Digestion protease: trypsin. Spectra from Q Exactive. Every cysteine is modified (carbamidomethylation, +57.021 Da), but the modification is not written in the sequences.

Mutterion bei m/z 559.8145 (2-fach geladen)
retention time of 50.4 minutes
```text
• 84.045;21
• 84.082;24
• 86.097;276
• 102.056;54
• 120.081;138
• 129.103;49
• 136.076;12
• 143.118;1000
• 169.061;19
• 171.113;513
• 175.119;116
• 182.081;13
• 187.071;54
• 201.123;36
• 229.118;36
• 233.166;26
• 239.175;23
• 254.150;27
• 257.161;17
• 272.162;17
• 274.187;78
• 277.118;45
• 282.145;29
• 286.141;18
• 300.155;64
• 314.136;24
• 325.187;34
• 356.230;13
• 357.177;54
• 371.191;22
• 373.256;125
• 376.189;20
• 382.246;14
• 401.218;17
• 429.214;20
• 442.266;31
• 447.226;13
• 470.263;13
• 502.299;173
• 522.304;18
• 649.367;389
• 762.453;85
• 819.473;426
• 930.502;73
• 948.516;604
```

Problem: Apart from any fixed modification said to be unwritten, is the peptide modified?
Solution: No, none to report.

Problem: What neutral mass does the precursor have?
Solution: 1117.614 Da, from (m/z − 1.00728) × 2.

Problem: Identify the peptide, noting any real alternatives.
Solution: AVEGLFEVVR (99%)

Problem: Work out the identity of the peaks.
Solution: 84.045 [imm(E-H2O)] | 86.097 [imm(L/I)] | 102.056 [imm(E)] | 120.081 [imm(F)] | 143.118 [a2+] | 169.061 [internal-EG-H2O] | 171.113 [b2+] | 175.119 [y1+] | 187.071 [internal-EG] | 201.123 [internal-VE-CO] | 229.118 [internal-VE] | 257.161 [y2-NH3+] | 272.162 [a3+] | 274.187 [y2+] | 277.118 [internal-FE] | 282.145 [b3-H2O+] | 286.141 [internal-VEG] | 300.155 [b3+] | 325.187 [y5++] | 356.230 [y3-NH3+] | 357.177 [b4+] | 373.256 [y3+] | 376.189 [internal-FEV] | 442.266 [a5+] | 447.226 [internal-EGLF] | 470.263 [b5+] | 502.299 [y4+] | 649.367 [y5+] | 762.453 [y6+] | 819.473 [y7+] | 930.502 [y8-H2O+] | 948.516 [y8+]

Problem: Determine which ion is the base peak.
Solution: Assignment for m/z 143.118: a2+, i.e. the first 2 residues (AV), charge 1+, minus CO.

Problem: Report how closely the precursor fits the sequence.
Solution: Theoretical m/z 559.8139; mass error +1.2 ppm.

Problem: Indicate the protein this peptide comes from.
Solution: oligopeptidase A (prlC, A0A6L9JNL0), residues 362 to 371.

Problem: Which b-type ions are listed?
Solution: b2, b3, b4 and b5.